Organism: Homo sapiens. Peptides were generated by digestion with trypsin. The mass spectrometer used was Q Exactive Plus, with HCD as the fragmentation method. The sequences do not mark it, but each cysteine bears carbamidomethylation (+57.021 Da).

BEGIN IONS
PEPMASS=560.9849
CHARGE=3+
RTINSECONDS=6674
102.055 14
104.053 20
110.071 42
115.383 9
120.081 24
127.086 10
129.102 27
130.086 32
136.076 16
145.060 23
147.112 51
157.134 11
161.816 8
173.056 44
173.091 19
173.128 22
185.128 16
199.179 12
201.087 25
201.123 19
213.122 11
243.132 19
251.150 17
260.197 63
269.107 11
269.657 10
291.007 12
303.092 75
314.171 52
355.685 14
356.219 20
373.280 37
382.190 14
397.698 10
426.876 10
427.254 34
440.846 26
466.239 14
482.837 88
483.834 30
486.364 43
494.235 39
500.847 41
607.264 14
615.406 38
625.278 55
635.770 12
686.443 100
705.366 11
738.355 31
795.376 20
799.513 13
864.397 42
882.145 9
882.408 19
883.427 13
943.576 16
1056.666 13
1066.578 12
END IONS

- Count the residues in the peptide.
  Residue count: 16.

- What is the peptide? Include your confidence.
  DGALHMIGSLAEILLK, 0.99

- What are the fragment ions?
  102.06 → imm(E)
104.05 → imm(M)
110.07 → imm(H)
129.10 → y1-H2O+
130.09 → y1-NH3+
145.06 → a2+
147.11 → y1+
157.13 → internal AL-CO
173.06 → b2+
173.09 → internal AE-CO
173.13 → internal SL-CO
185.13 → internal AL
201.09 → internal AE
201.12 → internal SL
243.13 → internal EI
251.15 → internal LH
260.20 → y2+
269.11 → internal HM
314.17 → internal LAE
356.22 → internal EIL
373.28 → y3+
382.19 → internal LHM
427.25 → internal LAEI
466.24 → a5+
486.36 → y4+
494.24 → b5+
607.26 → b6-H2O+
615.41 → y5+
625.28 → b6+
686.44 → y6+
738.36 → b7+
795.38 → b8+
864.40 → b9-H2O+
882.41 → b9+
943.58 → y9+
1056.67 → y10+